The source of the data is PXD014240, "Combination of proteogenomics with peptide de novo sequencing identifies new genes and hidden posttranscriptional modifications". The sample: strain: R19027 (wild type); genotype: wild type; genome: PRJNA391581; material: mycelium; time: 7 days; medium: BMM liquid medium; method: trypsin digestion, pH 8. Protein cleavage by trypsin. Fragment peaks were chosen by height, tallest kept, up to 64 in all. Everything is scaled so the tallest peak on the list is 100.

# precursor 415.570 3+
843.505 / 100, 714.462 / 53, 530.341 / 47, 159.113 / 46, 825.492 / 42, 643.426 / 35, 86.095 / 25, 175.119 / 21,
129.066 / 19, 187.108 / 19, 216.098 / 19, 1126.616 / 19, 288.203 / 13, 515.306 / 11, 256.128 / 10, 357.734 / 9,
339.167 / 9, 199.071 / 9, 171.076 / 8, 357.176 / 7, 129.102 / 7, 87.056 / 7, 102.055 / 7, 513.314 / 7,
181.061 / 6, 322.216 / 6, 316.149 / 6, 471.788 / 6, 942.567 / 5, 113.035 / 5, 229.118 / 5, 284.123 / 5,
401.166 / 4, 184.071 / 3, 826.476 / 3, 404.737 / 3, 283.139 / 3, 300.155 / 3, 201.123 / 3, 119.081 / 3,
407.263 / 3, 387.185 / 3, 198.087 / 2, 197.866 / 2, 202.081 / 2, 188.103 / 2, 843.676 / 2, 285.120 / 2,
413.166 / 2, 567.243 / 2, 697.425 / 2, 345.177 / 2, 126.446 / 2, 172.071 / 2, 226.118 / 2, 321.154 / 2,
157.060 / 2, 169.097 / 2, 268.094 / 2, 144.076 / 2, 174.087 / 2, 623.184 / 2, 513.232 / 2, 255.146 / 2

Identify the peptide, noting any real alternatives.
TNSVEAINKLR - near certain

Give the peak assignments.
175.119 y1+, 288.203 y2+, 530.341 y4+, 643.426 y5+, 322.216 y5++, 714.462 y6+, 357.734 y6++, 843.505 y7+, 942.567 y8+, 471.788 y8++, 515.306 y9++, 216.098 b2+, 513.314 y4-NH3+, 825.492 y7-H2O+, 826.476 y7-NH3+, 1126.616 y10-NH3+, 198.087 b2-H2O+, 199.071 b2-NH3+, 285.120 b3-H2O+, 513.232 b5-H2O+, 188.103 a2+, 159.113 internal SV-CO, 169.097 internal SV-H2O, 174.087 internal NS-CO, 184.071 internal NS-H2O, 187.108 internal SV, 201.123 internal VE-CO, 202.081 internal NS, 229.118 internal VE, 300.155 internal VEA, 316.149 internal SVE, 387.185 internal SVEA, 86.095 Imm-L/I, 87.056 Imm-N, 102.055 Imm-E